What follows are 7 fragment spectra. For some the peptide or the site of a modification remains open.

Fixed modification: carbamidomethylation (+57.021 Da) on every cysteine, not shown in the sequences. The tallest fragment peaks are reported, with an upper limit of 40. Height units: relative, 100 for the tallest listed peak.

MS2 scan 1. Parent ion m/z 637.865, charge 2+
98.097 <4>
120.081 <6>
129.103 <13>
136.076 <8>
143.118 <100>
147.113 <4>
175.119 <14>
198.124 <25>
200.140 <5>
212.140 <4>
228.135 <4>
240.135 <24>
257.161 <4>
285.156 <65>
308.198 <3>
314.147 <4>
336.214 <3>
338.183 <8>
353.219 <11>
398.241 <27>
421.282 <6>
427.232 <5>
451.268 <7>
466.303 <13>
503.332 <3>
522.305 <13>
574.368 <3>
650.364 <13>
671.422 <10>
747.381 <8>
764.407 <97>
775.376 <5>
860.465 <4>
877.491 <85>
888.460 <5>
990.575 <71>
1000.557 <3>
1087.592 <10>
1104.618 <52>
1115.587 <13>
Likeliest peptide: unassigned

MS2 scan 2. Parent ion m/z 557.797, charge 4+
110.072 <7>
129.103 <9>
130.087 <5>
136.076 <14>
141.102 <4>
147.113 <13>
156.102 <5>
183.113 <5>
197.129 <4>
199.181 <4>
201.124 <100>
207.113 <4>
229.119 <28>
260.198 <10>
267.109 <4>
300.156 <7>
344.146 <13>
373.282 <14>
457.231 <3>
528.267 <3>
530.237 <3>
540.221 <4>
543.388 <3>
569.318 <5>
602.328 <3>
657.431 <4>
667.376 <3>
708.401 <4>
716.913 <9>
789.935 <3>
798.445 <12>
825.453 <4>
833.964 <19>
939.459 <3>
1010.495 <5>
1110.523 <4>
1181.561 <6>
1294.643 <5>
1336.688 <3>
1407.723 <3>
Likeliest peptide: not identified

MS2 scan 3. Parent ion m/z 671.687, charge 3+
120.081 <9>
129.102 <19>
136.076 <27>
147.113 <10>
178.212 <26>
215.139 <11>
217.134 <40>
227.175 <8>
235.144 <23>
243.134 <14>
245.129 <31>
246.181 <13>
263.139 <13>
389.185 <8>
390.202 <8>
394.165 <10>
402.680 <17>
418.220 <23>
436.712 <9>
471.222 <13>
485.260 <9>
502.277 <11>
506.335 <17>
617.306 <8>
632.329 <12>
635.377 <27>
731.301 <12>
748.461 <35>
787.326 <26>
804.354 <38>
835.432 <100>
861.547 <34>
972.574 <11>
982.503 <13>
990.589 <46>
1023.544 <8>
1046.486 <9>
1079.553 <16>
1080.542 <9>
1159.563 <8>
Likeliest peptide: no peptide assigned

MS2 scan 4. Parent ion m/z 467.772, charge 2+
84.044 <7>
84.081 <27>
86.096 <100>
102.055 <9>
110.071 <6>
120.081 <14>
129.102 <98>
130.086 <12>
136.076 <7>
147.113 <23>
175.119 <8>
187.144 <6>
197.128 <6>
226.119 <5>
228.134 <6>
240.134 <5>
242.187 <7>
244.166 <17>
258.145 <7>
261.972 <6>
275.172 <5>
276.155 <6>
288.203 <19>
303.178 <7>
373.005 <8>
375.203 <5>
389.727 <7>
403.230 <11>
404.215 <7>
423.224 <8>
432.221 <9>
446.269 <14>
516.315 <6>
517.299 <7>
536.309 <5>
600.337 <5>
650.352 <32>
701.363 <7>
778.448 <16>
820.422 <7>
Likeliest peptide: [Acetyl]-LKNLFEK selected as M+1
Estimated confidence: 90%
Other contenders: none found
Order taken from the database: none
Annotation: {"86.096": "immonium L/I", "129.102": "y1-H2O", "650.352": "y5", "84.081": "immonium K-NH3", "147.113": "y1", "778.448": "y6", "120.081": "immonium F", "130.086": "y1-NH3", "102.055": "immonium E", "423.224": "y3", "389.727": "y6++", "258.145": "y2-H2O", "84.044": "immonium E-H2O", "276.155": "y2", "228.134": "int. NL", "536.309": "y4", "375.203": "int. NLF"}

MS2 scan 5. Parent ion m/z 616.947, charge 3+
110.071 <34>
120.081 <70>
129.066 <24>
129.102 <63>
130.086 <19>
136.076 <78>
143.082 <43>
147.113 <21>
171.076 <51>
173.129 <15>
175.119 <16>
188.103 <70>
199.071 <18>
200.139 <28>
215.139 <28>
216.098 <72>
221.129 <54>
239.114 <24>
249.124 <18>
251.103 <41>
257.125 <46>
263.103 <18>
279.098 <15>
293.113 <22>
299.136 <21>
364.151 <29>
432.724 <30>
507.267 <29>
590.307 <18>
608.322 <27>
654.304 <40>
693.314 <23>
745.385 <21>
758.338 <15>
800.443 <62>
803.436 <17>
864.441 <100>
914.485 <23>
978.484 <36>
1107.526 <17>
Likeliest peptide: NTTFDYENPLM[Oxidation]HIHT
Estimated confidence: 99%
Other contenders: none found
Order taken from the database: N1-T2, T3-F4, D5-Y6, P9-L10, H12-I13, H14-T15
Annotation: {"864.441": "y7", "136.076": "immonium Y", "216.098": "b2", "120.081": "immonium F", "188.103": "a2", "800.443": "y7-CH4SO", "221.129": "int. TF-CO", "257.125": "y2", "251.103": "int. DY-CO", "654.304": "y5", "978.484": "y8", "110.071": "immonium H", "432.724": "y7++", "364.151": "int. TFD", "507.267": "y4", "608.322": "int. PLM[Oxidation]HI", "129.066": "y2++", "239.114": "y2-H2O", "914.485": "y8-CH4SO", "693.314": "y11++", "293.113": "int. YE", "299.136": "b3-H2O", "745.385": "int. PLM[Oxidation]HIH", "590.307": "y5-CH4SO", "263.103": "int. FD", "249.124": "int. TF", "199.071": "b2-NH3", "1107.526": "y9", "279.098": "int. DY", "758.338": "y12-NH3++"}

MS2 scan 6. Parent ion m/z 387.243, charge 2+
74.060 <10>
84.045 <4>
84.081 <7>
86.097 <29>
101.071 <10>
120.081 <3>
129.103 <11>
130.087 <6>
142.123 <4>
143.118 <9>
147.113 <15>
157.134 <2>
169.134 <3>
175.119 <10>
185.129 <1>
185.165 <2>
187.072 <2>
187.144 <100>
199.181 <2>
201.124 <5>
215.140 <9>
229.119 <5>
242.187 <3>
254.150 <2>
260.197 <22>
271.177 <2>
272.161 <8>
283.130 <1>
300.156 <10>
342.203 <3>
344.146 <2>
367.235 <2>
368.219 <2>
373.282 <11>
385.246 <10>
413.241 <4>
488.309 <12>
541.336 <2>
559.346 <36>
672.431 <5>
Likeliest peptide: TIAN[Deamidated]IIK
Estimated confidence: 99%
Other contenders: none found
Order taken from the database: none
Annotation: {"187.144": "a2", "559.346": "y5", "86.097": "immonium L/I", "260.197": "y2", "147.113": "y1", "488.309": "y4", "129.103": "y1-H2O", "373.282": "y3", "300.156": "int. IAN[Deamidated]", "74.060": "a1", "215.140": "b2", "84.081": "immonium K-NH3", "130.087": "y1-NH3", "201.124": "int. N[Deamidated]I-CO", "672.431": "y6", "229.119": "int. N[Deamidated]I", "413.241": "int. IAN[Deamidated]I", "242.187": "y2-H2O", "342.203": "int. N[Deamidated]II", "187.072": "int. AN[Deamidated]", "157.134": "int. IA-CO", "185.129": "int. IA"}

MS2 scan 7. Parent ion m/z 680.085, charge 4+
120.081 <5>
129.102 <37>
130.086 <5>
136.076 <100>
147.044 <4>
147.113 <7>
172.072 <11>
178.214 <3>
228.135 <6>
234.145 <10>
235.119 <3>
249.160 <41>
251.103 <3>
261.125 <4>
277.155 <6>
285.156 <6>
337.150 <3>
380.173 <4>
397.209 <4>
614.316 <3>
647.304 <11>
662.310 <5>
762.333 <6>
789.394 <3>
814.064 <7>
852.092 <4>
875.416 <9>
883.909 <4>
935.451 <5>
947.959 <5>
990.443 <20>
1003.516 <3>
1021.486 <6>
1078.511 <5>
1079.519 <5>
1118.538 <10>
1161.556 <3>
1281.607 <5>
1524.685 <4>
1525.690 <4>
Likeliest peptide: YLGNLNFKEINEYKDLDYSYSK selected as M+1
Estimated confidence: 90%
Other contenders: none found
Order taken from the database: Y1-L2, G3-L5, E9-I10, N11-E12, Y18-S19
Annotation: {"136.076": "immonium Y", "249.160": "a2", "129.102": "y1-H2O", "990.443": "y8", "647.304": "y5", "172.072": "int. GN", "1118.538": "y9", "234.145": "y2", "875.416": "y7", "814.064": "y20+++", "147.113": "y1", "277.155": "b2", "285.156": "int. LGN", "228.135": "int. NL", "1021.486": "y16++", "762.333": "y6", "947.959": "y15++", "120.081": "immonium F", "1281.607": "y10", "1078.511": "y17++", "130.086": "y1-NH3", "397.209": "y3", "1525.690": "y12 iso1", "1524.685": "y12", "883.909": "y14++", "251.103": "int. YS"}

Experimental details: The material is from Borreliella burgdorferi.